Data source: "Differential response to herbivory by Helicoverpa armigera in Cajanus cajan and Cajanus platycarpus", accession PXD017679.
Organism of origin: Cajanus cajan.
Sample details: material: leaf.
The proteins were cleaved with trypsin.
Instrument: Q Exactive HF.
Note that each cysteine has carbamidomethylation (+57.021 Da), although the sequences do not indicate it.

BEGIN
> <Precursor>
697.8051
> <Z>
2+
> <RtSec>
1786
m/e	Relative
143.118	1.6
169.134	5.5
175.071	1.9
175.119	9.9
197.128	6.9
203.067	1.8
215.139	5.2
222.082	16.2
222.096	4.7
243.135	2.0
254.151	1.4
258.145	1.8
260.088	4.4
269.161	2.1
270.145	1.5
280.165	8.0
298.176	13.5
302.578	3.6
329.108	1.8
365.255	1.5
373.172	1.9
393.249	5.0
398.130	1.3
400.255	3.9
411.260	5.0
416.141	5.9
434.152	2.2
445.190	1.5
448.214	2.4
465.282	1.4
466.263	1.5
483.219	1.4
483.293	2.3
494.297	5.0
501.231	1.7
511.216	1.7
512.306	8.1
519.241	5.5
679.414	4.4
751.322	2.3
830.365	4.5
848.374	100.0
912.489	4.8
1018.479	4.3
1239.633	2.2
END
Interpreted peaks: {"175.119": "y1", "448.214": "y4", "751.322": "y7", "848.374": "y8", "1018.479": "y10", "175.071": "b2", "434.152": "b5", "830.365": "y8-H2O", "501.231": "y10-NH3²⁺", "416.141": "b5-H2O", "203.067": "SD internal", "260.088": "SDG internal", "280.165": "IPS-H2O internal", "298.176": "IPS internal", "373.172": "SDGI internal"}
Rank 1: SSSDGIPSSEASDR
Certainty: 99%
Not ruled out: n/a
PTMs: none
Elemental formula: C53H87N17O27
Matched intensity: 60%
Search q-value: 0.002
Protein's organism: Cajanus cajan
Precursor neutral mass: 1393.596 Da
Peptide ends: one end was not made by the enzyme
Residues the ladder does not order: S3-D4, S8-E10, A11-D13